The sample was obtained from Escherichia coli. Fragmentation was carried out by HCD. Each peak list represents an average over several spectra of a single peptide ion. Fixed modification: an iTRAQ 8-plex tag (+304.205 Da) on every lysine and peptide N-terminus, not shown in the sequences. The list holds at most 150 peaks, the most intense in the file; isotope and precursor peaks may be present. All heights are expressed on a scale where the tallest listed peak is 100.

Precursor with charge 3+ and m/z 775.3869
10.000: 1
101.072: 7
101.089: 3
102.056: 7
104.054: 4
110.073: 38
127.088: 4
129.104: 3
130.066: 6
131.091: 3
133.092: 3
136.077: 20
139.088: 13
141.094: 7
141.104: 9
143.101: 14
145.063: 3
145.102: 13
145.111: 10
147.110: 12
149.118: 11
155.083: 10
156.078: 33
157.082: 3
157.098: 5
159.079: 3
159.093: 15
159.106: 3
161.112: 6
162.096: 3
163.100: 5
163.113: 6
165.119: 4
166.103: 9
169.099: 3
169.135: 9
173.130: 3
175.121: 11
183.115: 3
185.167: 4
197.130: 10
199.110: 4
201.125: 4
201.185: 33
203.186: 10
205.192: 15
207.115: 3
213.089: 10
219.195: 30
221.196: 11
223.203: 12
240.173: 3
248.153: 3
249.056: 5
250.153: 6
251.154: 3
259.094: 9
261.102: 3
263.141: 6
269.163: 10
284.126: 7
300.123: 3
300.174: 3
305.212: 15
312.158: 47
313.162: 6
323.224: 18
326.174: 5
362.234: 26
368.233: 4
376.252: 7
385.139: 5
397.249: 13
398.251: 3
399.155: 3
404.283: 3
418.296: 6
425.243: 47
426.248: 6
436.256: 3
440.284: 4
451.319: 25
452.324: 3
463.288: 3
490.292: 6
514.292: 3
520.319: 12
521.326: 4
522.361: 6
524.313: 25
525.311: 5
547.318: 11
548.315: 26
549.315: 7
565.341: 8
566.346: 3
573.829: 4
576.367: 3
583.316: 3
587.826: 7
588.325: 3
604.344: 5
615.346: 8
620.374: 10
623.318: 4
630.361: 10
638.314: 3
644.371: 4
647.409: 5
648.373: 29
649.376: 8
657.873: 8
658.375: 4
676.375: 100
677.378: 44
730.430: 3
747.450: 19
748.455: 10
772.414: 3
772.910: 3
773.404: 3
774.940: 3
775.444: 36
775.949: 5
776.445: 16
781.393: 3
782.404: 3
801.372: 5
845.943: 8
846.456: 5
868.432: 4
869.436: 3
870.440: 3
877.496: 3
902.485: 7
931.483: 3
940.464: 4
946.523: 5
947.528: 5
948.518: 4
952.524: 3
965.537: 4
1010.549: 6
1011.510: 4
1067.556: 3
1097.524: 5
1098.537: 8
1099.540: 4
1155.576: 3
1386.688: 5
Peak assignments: 156.08 y1, 269.16 y2, 368.23 y3, 952.52 y8, 1067.56 y9, 362.23 b1, 490.29 b2, 547.32 b3, 648.37 b4, 931.48 b7, 251.15 y2-H2O, 877.50 y7-H2O, 630.36 b4-H2O, 620.37 a4, 101.07 imm Q, 102.06 imm E, 110.07 imm H, 159.09 imm W, 305.21 cleaved tag, 157.08 y1 isotope, 649.38 b4 isotope
Possible identities:
  GQGTPGEN(+0.98)GGPN(+0.98)GDLWLVIH - high
PTMs: deamidation on N8 and deamidation on N12
Chemical formula: C95[13C]7H154N27[15N]O34
Matched intensity: 18%
Source protein: Curved DNA-binding protein (cbpA, P36659)
Protein's organism: Escherichia coli
Residues the ladder does not order: P5-E7, N8-P11, G13-L17